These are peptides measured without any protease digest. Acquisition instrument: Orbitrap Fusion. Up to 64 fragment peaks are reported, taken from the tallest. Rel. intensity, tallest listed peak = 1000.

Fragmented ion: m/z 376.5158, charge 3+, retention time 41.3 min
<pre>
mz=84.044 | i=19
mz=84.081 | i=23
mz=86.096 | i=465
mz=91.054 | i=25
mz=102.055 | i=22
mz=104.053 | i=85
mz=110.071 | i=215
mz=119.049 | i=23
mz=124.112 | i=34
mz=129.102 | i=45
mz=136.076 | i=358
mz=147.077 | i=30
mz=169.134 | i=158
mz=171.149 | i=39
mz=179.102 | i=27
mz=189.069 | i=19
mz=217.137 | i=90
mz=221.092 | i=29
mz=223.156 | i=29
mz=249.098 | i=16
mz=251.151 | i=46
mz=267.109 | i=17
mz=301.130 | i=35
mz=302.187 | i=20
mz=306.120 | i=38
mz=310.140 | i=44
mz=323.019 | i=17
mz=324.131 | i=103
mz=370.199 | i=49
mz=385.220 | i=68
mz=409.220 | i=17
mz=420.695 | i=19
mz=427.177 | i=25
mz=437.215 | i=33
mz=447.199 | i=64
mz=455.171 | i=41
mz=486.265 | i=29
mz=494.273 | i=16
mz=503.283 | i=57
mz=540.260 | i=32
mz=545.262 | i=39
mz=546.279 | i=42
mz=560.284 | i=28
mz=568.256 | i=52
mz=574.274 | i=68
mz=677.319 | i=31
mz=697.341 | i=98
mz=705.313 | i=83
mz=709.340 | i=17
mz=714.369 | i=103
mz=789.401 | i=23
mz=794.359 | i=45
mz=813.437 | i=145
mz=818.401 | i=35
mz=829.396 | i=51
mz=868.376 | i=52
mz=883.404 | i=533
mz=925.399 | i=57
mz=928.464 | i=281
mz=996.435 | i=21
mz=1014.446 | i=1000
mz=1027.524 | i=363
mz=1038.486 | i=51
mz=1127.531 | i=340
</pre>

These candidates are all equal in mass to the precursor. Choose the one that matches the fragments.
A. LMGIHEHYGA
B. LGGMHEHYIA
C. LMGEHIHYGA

Option C, LMGEHIHYGA. For the b and y ions, the match counts are 7 for A, 3 for B and 10 for C.

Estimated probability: 99%
Matched peaks:
  1014.45 y(9)
  883.40 y(8)
  86.10 L/I immonium
  136.08 Y immonium
  1127.53 precursor
  110.07 H immonium
  324.13 internal GEH
  697.34 y(6)
  217.14 a(2)
  104.05 M immonium
  447.20 y(4)
  568.26 b(5)
  1038.49 b(9)
  251.15 internal HI
  310.14 y(3)
  455.17 internal MGEH
  306.12 internal GEH-H2O
  301.13 internal HY
  818.40 b(7)
  437.22 internal GEHI
  540.26 a(5)
  147.08 y(2)
  223.16 internal HI-CO
  221.09 internal YG
  560.28 y(5)
  102.06 E immonium
  996.44 y(9)-H2O
  84.04 E-H2O immonium
  189.07 internal MG
  267.11 internal EH
  249.10 internal EH-H2O